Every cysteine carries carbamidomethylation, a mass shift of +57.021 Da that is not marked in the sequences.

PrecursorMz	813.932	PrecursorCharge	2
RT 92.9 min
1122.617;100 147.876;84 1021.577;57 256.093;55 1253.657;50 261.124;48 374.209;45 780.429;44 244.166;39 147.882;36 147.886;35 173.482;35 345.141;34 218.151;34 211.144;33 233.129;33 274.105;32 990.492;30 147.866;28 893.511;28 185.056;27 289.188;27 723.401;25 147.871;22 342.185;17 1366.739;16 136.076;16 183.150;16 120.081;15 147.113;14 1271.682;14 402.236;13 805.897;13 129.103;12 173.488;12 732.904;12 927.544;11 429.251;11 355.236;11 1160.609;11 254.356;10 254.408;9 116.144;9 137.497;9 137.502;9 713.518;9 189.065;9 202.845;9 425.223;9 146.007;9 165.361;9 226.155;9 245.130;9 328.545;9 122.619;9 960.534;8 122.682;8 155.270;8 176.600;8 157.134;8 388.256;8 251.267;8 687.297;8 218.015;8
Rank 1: YPLMTGALGSTFVAAK
Confidence: firm, 99%
Modified residues: none | Chemical formula: C75H119N17O21S | Bond coverage: 11 of 15 | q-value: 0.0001 | Protein match: Glutamate synthase domain-containing protein (DVU_0671, Q72EA7) | Residues: 117-132 | Protein's organism: Nitratidesulfovibrio vulgaris
Matched peaks: {"120.081": "immonium F", "129.103": "y1-H2O", "136.076": "immonium Y", "147.113": "y1", "218.151": "y2", "233.129": "a2", "261.124": "b2", "289.188": "y3", "342.185": "internal PLM", "374.209": "b3", "388.256": "y4", "723.401": "y7", "780.429": "y8", "893.511": "y9", "1021.577": "y11", "1122.617": "y12", "1253.657": "y13", "1366.739": "y14"}

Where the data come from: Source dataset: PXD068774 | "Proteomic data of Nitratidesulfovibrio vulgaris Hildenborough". The sample was prepared from Nitratidesulfovibrio vulgaris str. Hildenborough. Recorded for this sample: strain: Hildenborough DSM 644; material: whole cell pellet; treatment: no sulfamethoxazole; dose: 0 µM; medium: hydrogen, acetate, sulfate; time: day 31, late stationary phase; extract: tryptic digest of crude extract. Digestion was done with trypsin. Which instrument and fragmentation? Orbitrap Fusion and HCD.